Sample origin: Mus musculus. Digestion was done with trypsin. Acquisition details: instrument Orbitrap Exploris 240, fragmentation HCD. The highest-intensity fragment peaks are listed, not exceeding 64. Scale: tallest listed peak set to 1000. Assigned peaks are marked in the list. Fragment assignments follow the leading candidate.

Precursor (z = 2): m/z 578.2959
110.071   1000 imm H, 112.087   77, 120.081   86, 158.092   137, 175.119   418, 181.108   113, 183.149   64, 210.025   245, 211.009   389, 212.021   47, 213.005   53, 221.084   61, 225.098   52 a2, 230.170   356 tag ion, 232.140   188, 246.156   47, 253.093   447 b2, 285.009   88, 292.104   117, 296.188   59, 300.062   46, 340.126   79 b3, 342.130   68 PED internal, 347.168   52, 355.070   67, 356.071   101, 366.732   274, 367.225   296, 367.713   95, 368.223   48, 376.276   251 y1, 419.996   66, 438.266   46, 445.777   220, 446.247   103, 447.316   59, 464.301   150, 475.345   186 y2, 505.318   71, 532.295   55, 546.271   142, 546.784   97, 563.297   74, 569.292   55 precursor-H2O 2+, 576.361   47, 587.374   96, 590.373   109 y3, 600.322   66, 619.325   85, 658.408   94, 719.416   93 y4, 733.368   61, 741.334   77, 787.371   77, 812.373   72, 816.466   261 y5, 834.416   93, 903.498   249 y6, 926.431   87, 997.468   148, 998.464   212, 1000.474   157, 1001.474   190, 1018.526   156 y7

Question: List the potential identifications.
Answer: HDSPEDVK[TMT6plex] [very strong]

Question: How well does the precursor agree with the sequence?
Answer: The mass error is +0.2 ppm, as the calculated m/z is 578.2958.

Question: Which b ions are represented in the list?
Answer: b2 and b3.